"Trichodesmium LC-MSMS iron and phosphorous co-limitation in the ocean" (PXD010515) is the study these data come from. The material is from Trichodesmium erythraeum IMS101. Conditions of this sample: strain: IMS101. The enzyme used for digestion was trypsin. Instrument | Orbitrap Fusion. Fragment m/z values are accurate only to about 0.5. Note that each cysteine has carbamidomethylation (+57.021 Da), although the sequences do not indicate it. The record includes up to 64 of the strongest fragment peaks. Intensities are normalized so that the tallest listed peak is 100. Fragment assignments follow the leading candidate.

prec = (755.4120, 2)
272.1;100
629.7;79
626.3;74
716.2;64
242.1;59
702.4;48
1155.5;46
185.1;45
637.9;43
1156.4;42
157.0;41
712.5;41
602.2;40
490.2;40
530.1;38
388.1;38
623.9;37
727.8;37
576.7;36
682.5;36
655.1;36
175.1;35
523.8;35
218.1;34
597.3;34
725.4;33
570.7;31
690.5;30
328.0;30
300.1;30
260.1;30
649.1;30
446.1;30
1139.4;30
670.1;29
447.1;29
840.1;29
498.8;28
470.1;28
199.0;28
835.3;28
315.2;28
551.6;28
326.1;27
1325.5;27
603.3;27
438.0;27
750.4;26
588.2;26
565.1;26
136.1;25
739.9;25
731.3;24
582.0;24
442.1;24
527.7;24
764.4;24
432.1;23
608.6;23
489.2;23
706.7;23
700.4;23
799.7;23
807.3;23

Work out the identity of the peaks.
218.1 (y2 +AK); 388.1 (y4 +GL); 489.2 (y5 +T); 588.2 (y6 +V); 1155.5 (y11); 1325.5 (y13 +GI); 185.1 (b2 +AL); 242.1 (b3 +G); 442.1 (b5 +IS); 157.0 (a2); 731.3 (a8); 136.1 (Y immonium); 1156.4 (y11 M+1)

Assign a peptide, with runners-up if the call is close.
ALGISTDTYVTGLAK (0.99)

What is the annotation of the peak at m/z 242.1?
m/z 242.1: b3, the first 3 residues (ALG), charge 1+.

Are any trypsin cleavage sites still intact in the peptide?
No site was missed.